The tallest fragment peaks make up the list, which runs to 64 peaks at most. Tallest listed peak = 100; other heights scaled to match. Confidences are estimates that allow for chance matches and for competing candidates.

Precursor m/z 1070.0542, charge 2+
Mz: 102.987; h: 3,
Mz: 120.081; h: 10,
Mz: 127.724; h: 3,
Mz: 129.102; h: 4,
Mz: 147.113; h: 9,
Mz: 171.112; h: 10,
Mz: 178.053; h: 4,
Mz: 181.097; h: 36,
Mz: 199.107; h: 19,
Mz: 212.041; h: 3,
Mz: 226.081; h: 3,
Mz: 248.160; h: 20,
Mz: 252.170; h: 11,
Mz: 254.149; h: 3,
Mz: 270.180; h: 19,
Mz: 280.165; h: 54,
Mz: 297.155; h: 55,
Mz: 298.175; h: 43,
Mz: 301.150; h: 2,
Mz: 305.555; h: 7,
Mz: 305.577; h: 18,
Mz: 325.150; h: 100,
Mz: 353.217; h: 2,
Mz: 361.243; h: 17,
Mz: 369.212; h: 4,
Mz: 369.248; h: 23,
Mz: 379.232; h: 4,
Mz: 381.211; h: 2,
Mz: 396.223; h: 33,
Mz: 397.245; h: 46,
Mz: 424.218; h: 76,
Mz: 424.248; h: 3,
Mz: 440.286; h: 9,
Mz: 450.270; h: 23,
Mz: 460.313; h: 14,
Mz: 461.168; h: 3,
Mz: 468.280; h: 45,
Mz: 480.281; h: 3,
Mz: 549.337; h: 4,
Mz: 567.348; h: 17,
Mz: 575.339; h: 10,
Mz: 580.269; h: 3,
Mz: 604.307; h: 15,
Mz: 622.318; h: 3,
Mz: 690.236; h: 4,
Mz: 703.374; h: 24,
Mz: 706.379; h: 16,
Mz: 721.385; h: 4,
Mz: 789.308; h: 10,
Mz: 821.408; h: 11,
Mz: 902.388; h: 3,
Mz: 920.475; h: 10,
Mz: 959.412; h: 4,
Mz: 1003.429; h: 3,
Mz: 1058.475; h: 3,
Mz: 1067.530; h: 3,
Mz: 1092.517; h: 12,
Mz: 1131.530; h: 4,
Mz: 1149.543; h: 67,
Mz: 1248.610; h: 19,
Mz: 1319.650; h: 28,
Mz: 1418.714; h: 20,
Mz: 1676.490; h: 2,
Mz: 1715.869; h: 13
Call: [-17.0265]-QNVVPTVVAVGGDVDMDVLTK (99%)
Chemical formula: C93H155N23O32S
Error: +0.4 ppm
Intensity explained: 85%
Backbone bonds with an ion: 17 of 20
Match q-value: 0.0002
Organism: Mus musculus
Observed mass: 2138.094 Da
Residues the ladder does not order: Q1-N2, P5-T6, G12-D13
What each peak is: 147.11 [y1] | 248.16 [y2] | 361.24 [y3] | 460.31 [y4] | 575.34 [y5] | 706.38 [y6] | 821.41 [y7] | 920.48 [y8] | 1092.52 [y10] | 1149.54 [y11] | 1248.61 [y12] | 1319.65 [y13] | 1418.71 [y14] | 1715.87 [y17] | 226.08 [b2] | 325.15 [b3] | 424.22 [b4] | 622.32 [b6] | 721.39 [b7] | 129.10 [y1-18] | 1131.53 [y11-18] | 604.31 [b6-18] | 703.37 [b7-18] | 297.16 [a3] | 396.22 [a4] | 171.11 [int. VA] | 181.10 [int. PT-18] | 199.11 [int. PT] | 270.18 [int. VVA] | 280.17 [int. VPT-18] | 298.18 [int. VPT] | 369.25 [int. VVAV] | 397.25 [int. VVPT] | 461.17 [int. DVDM] | 468.28 [int. PTVVA] | 567.35 [int. PTVVAV]

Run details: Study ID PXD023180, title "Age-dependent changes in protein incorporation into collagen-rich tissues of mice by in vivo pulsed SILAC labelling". Sample from Mus musculus. Conditions of this sample: treatment: pulsed SILAC heavy lysine diet. enzyme=trypsin. The method of fragmentation was HCD.